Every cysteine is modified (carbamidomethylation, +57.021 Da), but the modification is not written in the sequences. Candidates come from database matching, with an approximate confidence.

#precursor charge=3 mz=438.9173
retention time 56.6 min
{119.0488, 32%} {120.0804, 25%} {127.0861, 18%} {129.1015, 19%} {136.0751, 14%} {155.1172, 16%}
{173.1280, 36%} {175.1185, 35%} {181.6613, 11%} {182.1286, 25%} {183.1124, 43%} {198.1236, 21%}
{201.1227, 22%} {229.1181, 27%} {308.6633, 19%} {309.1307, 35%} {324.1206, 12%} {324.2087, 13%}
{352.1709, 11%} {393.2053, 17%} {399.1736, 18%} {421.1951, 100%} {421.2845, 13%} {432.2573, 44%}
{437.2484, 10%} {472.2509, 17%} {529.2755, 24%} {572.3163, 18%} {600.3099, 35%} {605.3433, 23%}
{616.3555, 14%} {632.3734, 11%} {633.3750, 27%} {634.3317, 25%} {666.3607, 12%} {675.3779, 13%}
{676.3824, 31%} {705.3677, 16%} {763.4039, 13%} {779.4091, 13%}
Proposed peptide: RVTDGAVADIVAK [90%]
Mods: none
Chemical formula: C56H99N17O19
Monoisotopic mass: 1313.7303 Da
Intensity explained: 19%
Organism: Mycobacterium tuberculosis
Ions assigned:
600.3099 → b6
120.0804 → b2-NH3 2+
529.2755 → b5
201.1227 → y2-NH3
129.1015 → y1-H2O
572.3163 → a6
472.2509 → b4
616.3555 → y6

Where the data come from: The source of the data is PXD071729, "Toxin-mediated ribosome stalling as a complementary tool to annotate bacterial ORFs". Sampled organism(s): Mycobacterium tuberculosis H37Rv. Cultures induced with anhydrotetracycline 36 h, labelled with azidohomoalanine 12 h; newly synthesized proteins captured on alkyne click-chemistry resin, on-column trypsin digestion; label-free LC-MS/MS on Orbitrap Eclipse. The digesting enzyme was trypsin. For these measurements the instrument was Orbitrap Eclipse.